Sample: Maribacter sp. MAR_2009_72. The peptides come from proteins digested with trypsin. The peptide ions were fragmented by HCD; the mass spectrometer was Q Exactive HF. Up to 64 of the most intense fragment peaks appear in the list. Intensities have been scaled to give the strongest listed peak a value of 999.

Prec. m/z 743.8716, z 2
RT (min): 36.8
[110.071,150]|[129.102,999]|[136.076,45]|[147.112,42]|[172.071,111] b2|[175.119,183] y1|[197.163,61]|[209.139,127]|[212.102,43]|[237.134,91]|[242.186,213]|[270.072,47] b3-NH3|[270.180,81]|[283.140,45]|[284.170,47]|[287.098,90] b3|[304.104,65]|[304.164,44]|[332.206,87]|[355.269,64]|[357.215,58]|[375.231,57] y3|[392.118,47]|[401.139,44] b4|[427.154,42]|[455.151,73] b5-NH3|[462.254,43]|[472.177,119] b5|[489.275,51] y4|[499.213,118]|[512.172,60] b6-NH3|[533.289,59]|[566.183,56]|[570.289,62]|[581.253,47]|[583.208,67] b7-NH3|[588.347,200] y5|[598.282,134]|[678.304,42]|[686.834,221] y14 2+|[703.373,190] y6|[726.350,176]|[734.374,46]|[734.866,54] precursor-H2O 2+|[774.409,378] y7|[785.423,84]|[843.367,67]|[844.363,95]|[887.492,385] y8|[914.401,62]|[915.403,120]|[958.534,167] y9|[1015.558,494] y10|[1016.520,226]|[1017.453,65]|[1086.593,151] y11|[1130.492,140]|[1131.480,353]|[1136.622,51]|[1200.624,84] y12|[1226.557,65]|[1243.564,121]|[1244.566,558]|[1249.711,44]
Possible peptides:
- NGDNAGALADVNTVR: high
Modified residues: none
Formula: C59H99N21O24
Calculated monoisotopic mass: 1485.7172 Da
Matched intensity: 38%
Backbone bonds with an ion: 13 of 14
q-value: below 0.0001
Stretches of unproven order: T13-V14